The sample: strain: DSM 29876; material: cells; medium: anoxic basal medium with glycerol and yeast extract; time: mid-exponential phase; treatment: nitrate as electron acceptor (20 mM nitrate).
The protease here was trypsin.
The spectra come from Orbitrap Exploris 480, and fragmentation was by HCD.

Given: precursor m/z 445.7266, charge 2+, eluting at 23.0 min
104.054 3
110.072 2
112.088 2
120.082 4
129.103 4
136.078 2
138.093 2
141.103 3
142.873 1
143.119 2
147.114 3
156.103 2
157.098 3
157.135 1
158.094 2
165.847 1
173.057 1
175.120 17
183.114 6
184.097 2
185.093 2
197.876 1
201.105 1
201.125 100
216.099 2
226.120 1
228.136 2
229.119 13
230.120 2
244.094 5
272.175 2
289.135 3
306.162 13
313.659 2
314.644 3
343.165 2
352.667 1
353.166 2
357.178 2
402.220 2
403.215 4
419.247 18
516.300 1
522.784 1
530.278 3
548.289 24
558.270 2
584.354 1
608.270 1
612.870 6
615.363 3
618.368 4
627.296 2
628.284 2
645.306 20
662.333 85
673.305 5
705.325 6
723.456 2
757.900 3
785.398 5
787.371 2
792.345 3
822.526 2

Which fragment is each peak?
y1 at 175.120, y2 at 306.162, y3 at 419.247, y4 at 548.289, y5 at 662.333, b2 at 229.119, b3 at 343.165, y1-NH3 at 158.094, y2-NH3 at 289.135, y3-NH3 at 402.220, y4-H2O at 530.278, y5-NH3 at 645.306, a2 at 201.125, int NE-CO at 216.099, int LN at 228.136, int NE at 244.094, int LNE at 357.178, Imm-M at 104.054, Imm-R-NH3 at 112.088

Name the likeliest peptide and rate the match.
DLNELMR
How sure: secure
Runners-up: n/a
Apparently also in the isolation window: IGTRVPVVLPMR (3+), giving y3 at 403.215, y4 at 516.300, b7 at 723.456, b8 at 822.526